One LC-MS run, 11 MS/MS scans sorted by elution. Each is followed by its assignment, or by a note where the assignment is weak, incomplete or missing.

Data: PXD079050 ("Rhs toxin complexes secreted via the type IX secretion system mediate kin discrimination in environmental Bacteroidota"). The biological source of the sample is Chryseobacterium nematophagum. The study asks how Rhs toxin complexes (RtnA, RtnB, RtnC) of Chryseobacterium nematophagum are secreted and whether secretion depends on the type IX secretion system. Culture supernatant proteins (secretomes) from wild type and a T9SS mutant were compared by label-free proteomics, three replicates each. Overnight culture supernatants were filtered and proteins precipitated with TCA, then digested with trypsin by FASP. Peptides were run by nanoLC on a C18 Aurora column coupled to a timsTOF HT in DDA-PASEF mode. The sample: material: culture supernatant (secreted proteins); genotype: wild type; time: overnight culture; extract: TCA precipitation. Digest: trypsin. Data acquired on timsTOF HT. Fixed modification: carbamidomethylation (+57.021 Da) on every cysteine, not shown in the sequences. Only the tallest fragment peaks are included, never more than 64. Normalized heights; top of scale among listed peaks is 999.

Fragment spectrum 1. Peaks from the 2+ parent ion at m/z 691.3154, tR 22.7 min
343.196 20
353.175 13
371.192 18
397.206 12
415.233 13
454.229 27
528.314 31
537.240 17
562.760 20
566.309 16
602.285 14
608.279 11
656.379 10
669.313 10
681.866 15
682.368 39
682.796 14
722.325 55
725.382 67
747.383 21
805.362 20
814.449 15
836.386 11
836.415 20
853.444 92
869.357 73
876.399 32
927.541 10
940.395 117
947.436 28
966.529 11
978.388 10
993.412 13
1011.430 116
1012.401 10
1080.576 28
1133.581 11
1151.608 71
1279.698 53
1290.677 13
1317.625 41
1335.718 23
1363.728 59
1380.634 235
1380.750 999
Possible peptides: {"AN(+0.98)ALAAM(+15.99)NNSMTR": "95%"}
Observed mass: 1380.616 Da
Annotation:
y5: 608.279
y6 +N: 722.325
y7 +M(+15.99): 869.357
y8 +A: 940.395
y9 +A: 1011.430
y10 2+ +L: 562.760
b4: 371.192
y7-CH4SO: 805.362
y8-CH4SO: 876.399
y9-CH4SO: 947.436
y9-H2O: 993.412
a4: 343.196
precursor-NH3 2+: 682.796

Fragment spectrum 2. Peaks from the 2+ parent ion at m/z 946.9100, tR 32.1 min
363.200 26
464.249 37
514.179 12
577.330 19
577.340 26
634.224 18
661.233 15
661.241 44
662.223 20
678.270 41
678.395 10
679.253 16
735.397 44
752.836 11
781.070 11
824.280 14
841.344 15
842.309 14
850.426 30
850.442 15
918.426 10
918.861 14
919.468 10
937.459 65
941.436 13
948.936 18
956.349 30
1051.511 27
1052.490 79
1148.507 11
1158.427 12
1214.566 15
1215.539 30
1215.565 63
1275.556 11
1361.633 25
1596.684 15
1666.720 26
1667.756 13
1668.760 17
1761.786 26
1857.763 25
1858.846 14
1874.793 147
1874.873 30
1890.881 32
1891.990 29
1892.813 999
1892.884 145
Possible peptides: {"MGGGN(+0.98)NFYNSDGTLTSTR": "70%", "MGGGNN(+0.98)FYNSDGTLTSTR": "25%"}
Too few site-determining ions to place the modification firmly.
Observed mass: 1891.805 Da
Annotation (first sequence):
y3 +STR: 363.200
y4 +T: 464.249
y5 +L: 577.330
y7 +GT: 735.397
y8 +D: 850.426
y9 +S: 937.459
y10 +N: 1051.511
y11 +Y: 1214.566
y12 +F: 1361.633
y17: 1761.786
b7: 679.253
b8 +Y: 842.309
b9 +N: 956.349
b11 +SD: 1158.427
b6-H2O: 514.179
b7-H2O: 661.241
b7-NH3: 662.223
precursor: 1892.813

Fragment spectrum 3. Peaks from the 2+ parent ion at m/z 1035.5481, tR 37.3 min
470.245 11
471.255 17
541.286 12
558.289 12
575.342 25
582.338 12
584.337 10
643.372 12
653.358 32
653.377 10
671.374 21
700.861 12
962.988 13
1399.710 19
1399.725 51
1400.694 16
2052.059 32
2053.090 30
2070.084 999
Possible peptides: {"TGQLASIPIGDN(+0.98)GRNSIEVK": "20%", "TGQLASIPIGDNGRN(+0.98)SIEVK": "15%", "something unlisted": "65%"}
Too few site-determining ions to place the modification firmly.
Observed mass: 2069.082 Da
Annotation (first sequence):
y5: 575.342
y13: 1399.725
b5: 471.255
b6 +S: 558.289
b7 +I: 671.374
b7-H2O: 653.358
precursor: 2070.084

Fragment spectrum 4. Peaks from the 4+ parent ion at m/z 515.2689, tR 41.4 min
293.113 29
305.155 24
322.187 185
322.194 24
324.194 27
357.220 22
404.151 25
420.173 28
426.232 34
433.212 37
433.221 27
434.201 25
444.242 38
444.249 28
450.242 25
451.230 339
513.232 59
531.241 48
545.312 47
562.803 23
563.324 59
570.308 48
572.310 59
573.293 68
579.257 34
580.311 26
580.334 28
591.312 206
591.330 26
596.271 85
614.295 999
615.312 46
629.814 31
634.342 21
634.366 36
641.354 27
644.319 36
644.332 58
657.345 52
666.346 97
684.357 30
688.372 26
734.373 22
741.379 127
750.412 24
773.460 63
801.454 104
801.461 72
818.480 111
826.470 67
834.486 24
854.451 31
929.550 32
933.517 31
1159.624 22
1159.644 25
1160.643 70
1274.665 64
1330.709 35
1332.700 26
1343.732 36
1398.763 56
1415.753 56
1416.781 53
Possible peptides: {"KLDSFPLKTEN(+0.98)GIYEFR": "98%"}
Taxon: Chryseobacterium nematophagum; Observed mass: 2057.046 Da
Annotation:
y2 +FR: 322.187
y3 +E: 451.230
y4 +Y: 614.295
y12 2+: 734.373
b3 +KLD: 357.220
b4 +S: 444.249
b5 +F: 591.312
b6 +P: 688.372
b7 +L: 801.454
b8 +K: 929.550
b10 +TE: 1159.644
b10 2+: 580.311
b11 +N(+0.98): 1274.665
b12 2+ +G: 666.346
y2-NH3: 305.155
y3-H2O: 433.221
y3-NH3: 434.201
b4-H2O: 426.232
b5-H2O: 573.293
b12-H2O 2+: 657.345
a5: 563.324
a7: 773.460
int(YE): 293.113
int(PLKTEN(+0.98)): 684.357

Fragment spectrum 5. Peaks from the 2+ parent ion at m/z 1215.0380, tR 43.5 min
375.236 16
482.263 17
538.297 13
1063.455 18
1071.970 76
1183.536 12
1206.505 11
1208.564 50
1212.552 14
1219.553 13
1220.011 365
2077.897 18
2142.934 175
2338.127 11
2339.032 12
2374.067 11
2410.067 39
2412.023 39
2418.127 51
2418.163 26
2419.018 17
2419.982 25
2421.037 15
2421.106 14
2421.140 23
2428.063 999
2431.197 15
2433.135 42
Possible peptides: {"DGIPVNCTN(+0.98)FQNGEVEDYTVR isolated at M+1": "45%", "DGIPVNCTNFQ(+0.98)NGEVEDYTVR isolated at M+1": "15%", "something unlisted": "40%"}
Observed mass: 2428.061 Da (M+1 peak)
Annotation (first sequence):
y3 +TVR: 375.236
y4 +Y: 538.297
y18: 2142.934
y18 2+: 1071.970
b5: 482.263
y18-NH3 2+: 1063.455
precursor: 2428.063

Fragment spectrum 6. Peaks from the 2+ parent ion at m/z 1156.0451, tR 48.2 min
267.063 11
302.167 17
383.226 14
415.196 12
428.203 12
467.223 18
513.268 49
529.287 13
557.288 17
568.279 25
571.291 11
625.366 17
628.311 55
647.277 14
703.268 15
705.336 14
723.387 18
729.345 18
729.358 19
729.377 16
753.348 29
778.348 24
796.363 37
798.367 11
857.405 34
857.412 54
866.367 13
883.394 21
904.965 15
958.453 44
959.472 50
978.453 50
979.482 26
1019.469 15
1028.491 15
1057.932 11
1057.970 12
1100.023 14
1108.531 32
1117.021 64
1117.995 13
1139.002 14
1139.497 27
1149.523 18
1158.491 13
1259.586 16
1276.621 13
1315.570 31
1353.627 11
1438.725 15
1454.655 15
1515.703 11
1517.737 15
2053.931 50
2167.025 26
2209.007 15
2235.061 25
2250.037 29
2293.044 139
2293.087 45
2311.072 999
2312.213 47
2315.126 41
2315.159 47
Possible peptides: {"GSIFYNNSLWAVTGATGGGYFK isolated at M+1": "35%", "something unlisted": "65%"}
Observed mass: 2310.076 Da (M+1 peak)
Annotation:
y5: 571.291
y6 +G: 628.311
y7 +T: 729.358
y9 +GA: 857.412
y10 +T: 958.453
b5: 568.279
b7 +NN: 796.363
b8 +S: 883.394
y21-H2O: 2235.061
b7-H2O: 778.348
b8-NH3: 866.367

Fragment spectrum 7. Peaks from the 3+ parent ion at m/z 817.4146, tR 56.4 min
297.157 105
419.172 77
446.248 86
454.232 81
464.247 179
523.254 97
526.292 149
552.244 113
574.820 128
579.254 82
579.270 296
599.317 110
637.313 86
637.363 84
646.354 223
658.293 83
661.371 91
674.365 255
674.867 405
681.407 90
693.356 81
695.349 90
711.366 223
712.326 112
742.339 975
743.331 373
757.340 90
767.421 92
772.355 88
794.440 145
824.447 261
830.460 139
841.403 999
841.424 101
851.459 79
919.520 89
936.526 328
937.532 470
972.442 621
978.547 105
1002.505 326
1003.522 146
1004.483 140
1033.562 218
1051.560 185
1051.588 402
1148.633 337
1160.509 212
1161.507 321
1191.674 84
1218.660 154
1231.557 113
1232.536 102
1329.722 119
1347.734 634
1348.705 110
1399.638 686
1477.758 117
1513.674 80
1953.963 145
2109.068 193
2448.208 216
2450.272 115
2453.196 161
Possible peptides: {"VASPQLN(+0.98)IINPAAGMMVYDTTSR": "55%", "VASPQ(+0.98)LNIINPAAGMMVYDTTSR": "40%"}
Too few site-determining ions to place the modification firmly.
Observed mass: 2449.222 Da
Annotation (first sequence):
y4: 464.247
y5 +D: 579.270
y6 +Y: 742.339
y7 +V: 841.403
y8 +M: 972.442
y9 2+ +M: 552.244
y10 +G: 1160.509
y11 +A: 1231.557
y13 +PA: 1399.638
y14 +N: 1513.674
y14 2+: 757.340
b7: 711.366
b8 +I: 824.447
b9 +I: 937.532
b10 +N: 1051.588
b11 +P: 1148.633
b14 +AAG: 1347.734
b7-H2O: 693.356
b9-H2O: 919.520
b10-H2O: 1033.562
b14-H2O: 1329.722
int(PAAG): 297.157
int(PQLN(+0.98)): 454.232

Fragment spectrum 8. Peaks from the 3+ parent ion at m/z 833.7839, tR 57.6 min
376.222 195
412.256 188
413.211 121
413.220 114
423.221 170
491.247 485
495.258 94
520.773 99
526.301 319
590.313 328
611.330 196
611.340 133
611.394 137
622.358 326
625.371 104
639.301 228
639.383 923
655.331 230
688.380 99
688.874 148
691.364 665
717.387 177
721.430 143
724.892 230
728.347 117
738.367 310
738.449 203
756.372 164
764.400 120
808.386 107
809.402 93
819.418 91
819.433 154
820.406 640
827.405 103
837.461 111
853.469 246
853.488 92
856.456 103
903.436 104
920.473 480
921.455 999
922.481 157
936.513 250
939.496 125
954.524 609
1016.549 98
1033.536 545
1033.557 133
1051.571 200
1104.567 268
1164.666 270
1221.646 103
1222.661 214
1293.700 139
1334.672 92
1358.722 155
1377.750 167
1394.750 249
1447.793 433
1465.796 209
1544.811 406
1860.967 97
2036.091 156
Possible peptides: {"LINANIVDTPLETAITQTVN(+0.98)GTAK isolated at M+1": "90%"}
Taxon: Chryseobacterium nematophagum; Observed mass: 2498.330 Da (M+1 peak)
Annotation:
y4: 376.222
y5 +N(+0.98): 491.247
y6 +V: 590.313
y7 +T: 691.364
y8 +Q: 819.418
y9 +T: 920.473
y10 +I: 1033.557
y13 +ETA: 1334.672
y14 +L: 1447.793
y15 +P: 1544.811
b4: 412.256
b5 +N: 526.301
b6 +I: 639.383
b7 +V: 738.449
b8 +D: 853.469
b9 +T: 954.524
b10 +P: 1051.571
b11 +L: 1164.666
b12 +E: 1293.700
b13 +T: 1394.750
b14 +A: 1465.796
y9-NH3: 903.436
y15-NH3 2+: 764.400
b6-NH3: 622.358
b7-NH3: 721.430
b9-H2O: 936.513
b13-NH3: 1377.750
int(INAN): 413.211

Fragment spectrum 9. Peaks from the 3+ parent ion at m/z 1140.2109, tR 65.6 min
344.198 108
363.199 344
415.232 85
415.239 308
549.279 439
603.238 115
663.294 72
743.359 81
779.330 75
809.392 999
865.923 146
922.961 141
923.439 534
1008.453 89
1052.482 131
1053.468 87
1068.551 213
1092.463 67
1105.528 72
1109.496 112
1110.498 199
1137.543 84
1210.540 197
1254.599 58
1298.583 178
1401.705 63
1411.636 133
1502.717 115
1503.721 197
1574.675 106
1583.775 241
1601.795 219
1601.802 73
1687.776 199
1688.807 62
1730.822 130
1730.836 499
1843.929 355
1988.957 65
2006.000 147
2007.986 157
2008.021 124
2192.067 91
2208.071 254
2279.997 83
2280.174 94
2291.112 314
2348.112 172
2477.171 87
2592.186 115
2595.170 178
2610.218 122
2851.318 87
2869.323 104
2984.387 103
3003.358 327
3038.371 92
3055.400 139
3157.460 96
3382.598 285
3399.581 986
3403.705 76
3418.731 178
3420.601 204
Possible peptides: {"VMLAPNGGNTIADFTVELYNSTGENPYWTSR isolated at M+1": "90%"}
Taxon: Chryseobacterium nematophagum; Observed mass: 3417.611 Da (M+1 peak)
Annotation:
y3 +TSR: 363.199
y4 +W: 549.279
y6 +PY: 809.392
y7 +N: 923.439
y8 +E: 1052.482
y9 +G: 1109.496
y10 +T: 1210.540
y12 +NS: 1411.636
y13 +Y: 1574.675
y14 +L: 1687.776
y27: 3003.358
b3 +VML: 344.198
b4 +A: 415.239
b11: 1068.551
b13 +AD: 1254.599
b14 +F: 1401.705
b15 +T: 1502.717
b16 +V: 1601.802
b17 +E: 1730.836
b18 +L: 1843.929
b21 +YNS: 2208.071
b27: 2869.323
b28 +W: 3055.400
y9-NH3: 1092.463
y13-NH3 2+: 779.330
b16-H2O: 1583.775
b19-H2O: 1988.957
b22-H2O: 2291.112
b23-H2O: 2348.112
b24-H2O: 2477.171
b25-NH3: 2592.186
b27-H2O: 2851.318
b28-NH3: 3038.371
y9 iso1: 1110.498
b15 iso1: 1503.721

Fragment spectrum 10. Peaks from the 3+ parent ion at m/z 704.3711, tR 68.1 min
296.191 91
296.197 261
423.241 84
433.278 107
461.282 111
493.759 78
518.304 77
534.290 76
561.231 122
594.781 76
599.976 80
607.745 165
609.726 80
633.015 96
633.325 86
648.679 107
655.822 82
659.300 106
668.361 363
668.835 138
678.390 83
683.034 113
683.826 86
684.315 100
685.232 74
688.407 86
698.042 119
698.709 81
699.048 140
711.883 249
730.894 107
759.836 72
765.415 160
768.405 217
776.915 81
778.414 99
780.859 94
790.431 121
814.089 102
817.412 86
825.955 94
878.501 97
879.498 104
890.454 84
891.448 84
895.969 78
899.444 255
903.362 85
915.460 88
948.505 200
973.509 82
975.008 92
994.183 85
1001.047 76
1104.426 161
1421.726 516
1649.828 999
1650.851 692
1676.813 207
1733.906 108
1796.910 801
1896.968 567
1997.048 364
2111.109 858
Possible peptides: {"LTVFDISGKNVM(+15.99)TQ(+0.98)NVTVK": "20%", "LTVFDISGKNVM(+15.99)TQN(+0.98)VTVK": "15%", "something unlisted": "65%"}
Too few site-determining ions to place the modification firmly.
Observed mass: 2110.091 Da
Annotation (first sequence):
y7: 790.431
y12 2+: 668.361
y14 2+ +IS: 768.405
y15 +D: 1650.851
y16 2+ +F: 899.444
y16 3+: 599.976
y17 +V: 1896.968
b4: 461.282
y15-NH3 2+: 817.412
y16-CH4SO: 1733.906
y16-H2O 2+: 890.454
b3-H2O: 296.197
a4: 433.278
precursor-NH3 3+: 698.709
precursor: 2111.109
precursor-NH3 3+ iso1: 699.048

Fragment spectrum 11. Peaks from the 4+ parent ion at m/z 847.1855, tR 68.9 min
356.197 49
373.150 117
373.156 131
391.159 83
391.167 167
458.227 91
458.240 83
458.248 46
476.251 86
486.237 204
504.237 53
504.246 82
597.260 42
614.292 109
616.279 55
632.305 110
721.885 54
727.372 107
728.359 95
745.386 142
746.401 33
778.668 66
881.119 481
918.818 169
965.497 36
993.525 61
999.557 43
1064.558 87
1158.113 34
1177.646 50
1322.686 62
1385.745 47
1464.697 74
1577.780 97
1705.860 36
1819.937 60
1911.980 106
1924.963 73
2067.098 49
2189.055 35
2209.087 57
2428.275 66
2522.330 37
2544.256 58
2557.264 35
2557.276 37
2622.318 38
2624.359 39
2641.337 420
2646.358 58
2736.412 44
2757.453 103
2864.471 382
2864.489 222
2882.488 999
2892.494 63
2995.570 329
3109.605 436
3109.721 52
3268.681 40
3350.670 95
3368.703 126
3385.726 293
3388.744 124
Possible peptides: {"EFNIQIPDDQ(+0.98)AEKITTVGHAIAYIEEVVNK": "50%", "EFNIQIPDDQAEKITTVGHAIAYIEEVVNK isolated at M+1": "30%", "something unlisted": "20%"}
A deamidated peptide is hard to tell from a heavier isotope of the unmodified one.
Observed mass: 3384.713 Da
Annotation (first sequence):
y8: 993.525
y9 +A: 1064.558
y10 +I: 1177.646
y12 +HA: 1385.745
y13 2+ +G: 721.885
y23: 2544.256
y24 +P: 2641.337
y24 3+: 881.119
y25 3+ +I: 918.818
y26 +Q: 2882.488
y27 +I: 2995.570
y28 +N: 3109.605
b3 +EFN: 391.159
b4 +I: 504.246
b5 +Q: 632.305
b6 +I: 745.386
b20: 2209.087
y25-H2O: 2736.412
y26-H2O: 2864.471
b3-H2O: 373.150
b4-H2O: 486.237
b5-H2O: 614.292
b6-H2O: 727.372
b6-NH3: 728.359
a4: 476.251
precursor: 3385.726
int(Q(+0.98)AEK): 458.227